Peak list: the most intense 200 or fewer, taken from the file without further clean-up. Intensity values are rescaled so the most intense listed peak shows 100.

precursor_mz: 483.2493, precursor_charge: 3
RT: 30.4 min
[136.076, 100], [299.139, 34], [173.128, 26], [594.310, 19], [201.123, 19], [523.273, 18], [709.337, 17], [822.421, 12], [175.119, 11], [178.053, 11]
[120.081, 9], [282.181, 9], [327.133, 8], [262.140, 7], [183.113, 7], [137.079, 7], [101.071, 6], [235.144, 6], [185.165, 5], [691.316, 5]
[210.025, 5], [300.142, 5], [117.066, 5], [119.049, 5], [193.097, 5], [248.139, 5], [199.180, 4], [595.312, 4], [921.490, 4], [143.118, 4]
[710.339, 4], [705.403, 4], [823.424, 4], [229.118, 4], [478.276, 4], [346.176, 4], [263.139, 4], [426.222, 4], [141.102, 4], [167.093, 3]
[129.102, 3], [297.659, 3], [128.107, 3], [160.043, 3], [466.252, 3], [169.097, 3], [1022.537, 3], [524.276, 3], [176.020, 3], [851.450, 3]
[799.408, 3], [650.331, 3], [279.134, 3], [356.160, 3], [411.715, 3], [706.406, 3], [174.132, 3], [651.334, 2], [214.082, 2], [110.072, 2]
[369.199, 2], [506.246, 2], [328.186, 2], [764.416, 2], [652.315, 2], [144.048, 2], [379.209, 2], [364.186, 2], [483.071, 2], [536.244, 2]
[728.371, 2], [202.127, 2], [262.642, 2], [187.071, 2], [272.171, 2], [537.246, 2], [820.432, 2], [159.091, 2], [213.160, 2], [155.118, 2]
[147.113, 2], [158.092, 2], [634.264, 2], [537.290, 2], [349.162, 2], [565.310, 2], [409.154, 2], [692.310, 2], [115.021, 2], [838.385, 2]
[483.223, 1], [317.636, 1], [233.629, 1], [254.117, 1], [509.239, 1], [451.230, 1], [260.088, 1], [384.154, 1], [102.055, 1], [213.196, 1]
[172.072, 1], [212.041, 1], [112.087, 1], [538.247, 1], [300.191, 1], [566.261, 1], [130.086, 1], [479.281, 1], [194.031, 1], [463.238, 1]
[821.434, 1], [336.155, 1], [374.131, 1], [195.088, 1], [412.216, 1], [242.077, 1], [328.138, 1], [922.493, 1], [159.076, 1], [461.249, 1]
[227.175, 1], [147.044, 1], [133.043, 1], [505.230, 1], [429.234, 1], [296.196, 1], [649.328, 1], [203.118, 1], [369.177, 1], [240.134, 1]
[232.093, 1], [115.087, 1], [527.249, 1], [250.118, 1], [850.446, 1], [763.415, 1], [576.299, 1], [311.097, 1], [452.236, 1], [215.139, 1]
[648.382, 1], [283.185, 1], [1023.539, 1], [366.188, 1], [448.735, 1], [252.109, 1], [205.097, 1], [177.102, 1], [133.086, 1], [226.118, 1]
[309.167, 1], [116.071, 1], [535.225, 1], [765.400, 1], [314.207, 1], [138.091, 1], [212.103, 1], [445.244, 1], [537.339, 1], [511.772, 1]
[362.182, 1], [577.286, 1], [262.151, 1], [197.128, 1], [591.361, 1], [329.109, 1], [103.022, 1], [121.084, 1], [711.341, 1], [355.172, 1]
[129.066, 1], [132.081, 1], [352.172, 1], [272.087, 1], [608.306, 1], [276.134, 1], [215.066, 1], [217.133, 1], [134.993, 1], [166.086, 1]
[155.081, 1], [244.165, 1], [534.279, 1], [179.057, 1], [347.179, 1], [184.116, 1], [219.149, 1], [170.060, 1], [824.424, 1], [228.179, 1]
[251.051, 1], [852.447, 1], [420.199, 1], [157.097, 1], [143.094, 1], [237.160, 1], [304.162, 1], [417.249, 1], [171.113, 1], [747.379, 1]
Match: YYVTVIDAPGH(cam)R
Estimated confidence: 0.90
Next best: none found
Modified residues: carbamidomethylation on H11
Formula: C66H98N18O19
Error: +0.3 ppm
Cleavages seen: 10 of 11
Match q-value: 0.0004
Ions assigned:
H immonium: 110.07
R-NH3 immonium: 112.09
Y immonium: 136.08
Y immonium 13C: 137.08
AP-CO internal: 141.10
PG internal: 155.08
y1-NH3: 158.09
DA-CO internal: 159.08
AP internal: 169.10
VT-CO internal: 173.13
VT-CO internal 13C: 174.13
y1: 175.12
VT-H2O internal: 183.11
VT-H2O internal 13C: 184.12
VI-CO internal: 185.17
DA internal: 187.07
VT internal: 201.12
VT internal 13C: 202.13
VI internal: 213.16
APG internal: 226.12
ID internal: 229.12
YV-CO internal: 235.14
GH(cam) internal: 252.11
y4 2+: 262.14
y4 2+ 13C: 262.64
YV internal: 263.14
VTV-H2O internal: 282.18
VTV-H2O internal 13C: 283.19
TVI-H2O internal: 296.20
y5 2+: 297.66
a2: 299.14
a2 13C: 300.14
VTV internal: 300.19
TVI internal: 314.21
b2: 327.13
b2 13C: 328.14
VID internal: 328.19
YVT-H2O internal: 346.18
YVT-H2O internal 13C: 347.18
PGH(cam) internal: 349.16
y2-NH3: 352.17
y6 2+: 355.17
YVT internal: 364.19
y2: 369.20
y7 2+: 411.72
y7 2+ 13C: 412.22
APGH(cam) internal: 420.20
y3: 426.22
TVID internal: 429.23
y8 2+: 461.25
y4-NH3: 506.25
b4-H2O: 509.24
y9 2+: 511.77
y4: 523.27
y4 13C: 524.28
b4: 527.25
y5-NH3: 577.29
y5: 594.31
y5 13C: 595.31
b5-H2O: 608.31
y6-NH3: 692.31
y6: 709.34
y6 13C: 710.34
y6 13C2: 711.34
y7: 822.42
y7 13C: 823.42
y7 13C2: 824.42
y8: 921.49
y8 13C: 922.49

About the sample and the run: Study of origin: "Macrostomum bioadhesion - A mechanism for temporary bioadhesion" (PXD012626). The analysed material came from Macrostomum lignano. Conditions of this sample: strain: DV1; material: adhesive footprints. Protein digestion was performed with trypsin. How were the spectra acquired? On Q Exactive, using HCD.